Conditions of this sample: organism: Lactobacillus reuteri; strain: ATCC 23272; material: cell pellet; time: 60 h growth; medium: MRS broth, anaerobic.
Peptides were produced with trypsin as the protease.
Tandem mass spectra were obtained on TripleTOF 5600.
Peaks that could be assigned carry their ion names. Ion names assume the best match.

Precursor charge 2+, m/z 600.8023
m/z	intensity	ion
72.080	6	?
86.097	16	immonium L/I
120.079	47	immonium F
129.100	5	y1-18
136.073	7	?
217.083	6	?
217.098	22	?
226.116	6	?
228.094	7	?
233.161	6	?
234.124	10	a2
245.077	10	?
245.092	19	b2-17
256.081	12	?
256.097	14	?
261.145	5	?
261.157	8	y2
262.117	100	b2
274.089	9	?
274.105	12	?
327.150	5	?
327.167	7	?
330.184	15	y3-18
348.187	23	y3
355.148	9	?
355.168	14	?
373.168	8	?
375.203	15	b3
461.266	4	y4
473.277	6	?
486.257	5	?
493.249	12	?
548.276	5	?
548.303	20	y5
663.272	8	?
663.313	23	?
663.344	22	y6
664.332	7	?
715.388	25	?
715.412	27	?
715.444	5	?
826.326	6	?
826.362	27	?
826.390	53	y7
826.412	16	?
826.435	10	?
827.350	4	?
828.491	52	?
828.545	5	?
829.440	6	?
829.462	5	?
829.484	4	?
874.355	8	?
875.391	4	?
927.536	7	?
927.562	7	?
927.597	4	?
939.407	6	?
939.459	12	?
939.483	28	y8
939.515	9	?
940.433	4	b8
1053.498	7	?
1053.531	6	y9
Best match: FNIYDSLSNK (99%)
Molecular formula: C54H81N13O18
Explained intensity: 45%
Backbone bonds with an ion: 8 of 9
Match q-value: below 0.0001
Protein's organism: Limosilactobacillus reuteri
Order taken from the database: N9-K10